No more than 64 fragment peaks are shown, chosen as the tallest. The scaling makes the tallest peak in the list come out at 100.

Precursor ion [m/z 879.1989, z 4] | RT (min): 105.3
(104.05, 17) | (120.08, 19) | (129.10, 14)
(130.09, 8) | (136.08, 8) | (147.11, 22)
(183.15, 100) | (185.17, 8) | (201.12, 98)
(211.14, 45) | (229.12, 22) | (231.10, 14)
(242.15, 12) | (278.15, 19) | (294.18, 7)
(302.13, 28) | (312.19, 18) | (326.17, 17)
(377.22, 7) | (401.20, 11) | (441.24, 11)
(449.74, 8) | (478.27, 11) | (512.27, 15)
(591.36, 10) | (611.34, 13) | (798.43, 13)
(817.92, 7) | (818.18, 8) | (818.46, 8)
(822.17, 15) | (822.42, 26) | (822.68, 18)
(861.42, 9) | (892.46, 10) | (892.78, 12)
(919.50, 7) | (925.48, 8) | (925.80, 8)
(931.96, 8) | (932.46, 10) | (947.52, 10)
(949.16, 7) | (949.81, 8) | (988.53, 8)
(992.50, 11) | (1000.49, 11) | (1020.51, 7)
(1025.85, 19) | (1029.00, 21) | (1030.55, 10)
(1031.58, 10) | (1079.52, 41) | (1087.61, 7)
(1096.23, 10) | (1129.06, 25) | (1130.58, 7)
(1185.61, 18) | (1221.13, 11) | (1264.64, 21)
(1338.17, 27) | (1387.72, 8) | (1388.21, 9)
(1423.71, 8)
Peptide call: DLPITEAVFSALVTGHARAGDMENAENILTVMK 0.99
Modified residues: none | Molecular formula: C152H249N41O50S2 | Organism: Mus musculus | Observed mass: 3512.766 Da
Ions assigned: 147.11 = y1 +K; 278.15 = y2 +M; 377.22 = y3 +V; 478.27 = y4 +T; 591.36 = y5 +L; 947.52 = y8 +ENI; 931.96 = y17 2+; 1000.49 = y18 2+ +H; 1029.00 = y19 2+ +G; 1079.52 = y20 2+ +T; 1129.06 = y21 2+ +V; 1185.61 = y22 2+ +L; 1221.13 = y23 2+ +A; 1264.64 = y24 2+ +S; 1338.17 = y25 2+ +F; 892.46 = y25 3+; 1387.72 = y26 2+ +V; 925.48 = y26 3+; 949.16 = y27 3+ +A; 1025.85 = y29 3+ +TE; 822.17 = y31 4+ +PI; 229.12 = b2 +DL; 326.17 = b3 +P; 129.10 = y1-H2O; 130.09 = y1-NH3; 201.12 = a2; 183.15 = internal LP-CO; 211.14 = internal LP; 231.10 = internal TE; 294.18 = internal PIT-H2O; 302.13 = internal TEA; 312.19 = internal PIT; 401.20 = internal TEAV; 441.24 = internal PITE; 512.27 = internal PITEA; 611.34 = internal PITEAV; 104.05 = Imm-M; 120.08 = Imm-F; 822.42 = y31 4+ iso1; 822.68 = y31 4+ iso2; 932.46 = y17 2+ iso1

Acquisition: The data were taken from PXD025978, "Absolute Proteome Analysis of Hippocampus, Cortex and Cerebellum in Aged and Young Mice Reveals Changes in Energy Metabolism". Sample: Mus musculus. Experimental condition: strain: C57BL/10J; extract: SDS lysate, MED FASP LysC and trypsin digest. Protease for the digest: trypsin. For these measurements the instrument was Q Exactive HF and fragmentation was done by HCD.